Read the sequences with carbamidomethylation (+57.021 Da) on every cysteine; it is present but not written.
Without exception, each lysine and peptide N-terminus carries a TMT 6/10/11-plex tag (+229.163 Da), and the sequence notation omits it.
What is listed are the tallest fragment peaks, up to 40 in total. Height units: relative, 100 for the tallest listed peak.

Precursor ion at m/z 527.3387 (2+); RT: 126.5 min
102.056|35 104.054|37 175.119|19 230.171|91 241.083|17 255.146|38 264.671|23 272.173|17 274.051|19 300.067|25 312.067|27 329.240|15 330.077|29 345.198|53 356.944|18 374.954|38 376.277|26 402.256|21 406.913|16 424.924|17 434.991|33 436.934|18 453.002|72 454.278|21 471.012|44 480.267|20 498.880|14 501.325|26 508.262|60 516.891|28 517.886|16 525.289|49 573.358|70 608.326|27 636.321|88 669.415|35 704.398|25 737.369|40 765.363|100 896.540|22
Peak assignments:
175.12,y1
230.17,tag ion
255.15,y2-17
272.17,y2
329.24,b1
454.28,y4
501.33,b3
669.42,b5
Potential peptides: {"VATVS(-18.01)LPR": "toss-up, 40%"}
Precursor neutral mass: 1052.663 Da

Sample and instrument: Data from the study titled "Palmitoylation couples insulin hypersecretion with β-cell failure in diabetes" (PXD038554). organism=Mus musculus. The sample: material: pancreatic islets; extract: acyl-RAC palmitoylated protein enrichment. Digestion protease: trypsin. Run on Q Exactive HF.